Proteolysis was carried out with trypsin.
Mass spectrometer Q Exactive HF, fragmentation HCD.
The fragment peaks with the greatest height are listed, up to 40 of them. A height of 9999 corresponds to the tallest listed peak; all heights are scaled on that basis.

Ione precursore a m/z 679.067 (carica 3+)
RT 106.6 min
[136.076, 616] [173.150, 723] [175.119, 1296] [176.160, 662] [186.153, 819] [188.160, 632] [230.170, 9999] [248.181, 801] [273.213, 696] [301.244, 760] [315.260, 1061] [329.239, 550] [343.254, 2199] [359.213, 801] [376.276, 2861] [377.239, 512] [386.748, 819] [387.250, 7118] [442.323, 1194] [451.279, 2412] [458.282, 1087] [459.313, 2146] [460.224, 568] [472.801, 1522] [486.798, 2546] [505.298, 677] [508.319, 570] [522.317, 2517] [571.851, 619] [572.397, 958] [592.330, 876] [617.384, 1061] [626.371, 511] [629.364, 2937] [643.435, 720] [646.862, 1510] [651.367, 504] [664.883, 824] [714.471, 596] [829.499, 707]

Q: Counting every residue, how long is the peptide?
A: 13 residues in total.

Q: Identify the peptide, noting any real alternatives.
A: [TMT6plex]-K[TMT6plex]ADQAAVDAALM[Oxidation]K[TMT6plex]
Chance of being right: 99%
Other contenders: none close

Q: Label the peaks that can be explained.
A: 230.170 [tag ion] | 387.250 [b(3) 2+] | 629.364 [b(8) 2+] | 376.276 [y(1)] | 486.798 [b(5) 2+] | 522.317 [b(6) 2+] | 451.279 [b(4) 2+] | 459.313 [y(2)-CH4SO] | 572.397 [y(3)-CH4SO] | 664.883 [b(9) 2+] | 643.435 [y(4)-CH4SO] | 829.499 [y(6)-CH4SO] | 505.298 [y(2)-H2O] | 571.851 [b(7) 2+] | 714.471 [y(5)-CH4SO]

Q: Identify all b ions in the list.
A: b3, b4, b5, b6, b7, b8 and b9.

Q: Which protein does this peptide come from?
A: 60S ribosomal protein L6 (EHUX00137_LOCUS25128, A0A7S3WJL4), residues 150 to 162.

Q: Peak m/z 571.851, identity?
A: The ion observed at m/z 571.851 is b(7) 2+. It represents the first 7 residues (KADQAAV), charge 2+.

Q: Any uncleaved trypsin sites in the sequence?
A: The peptide has 1, after K1.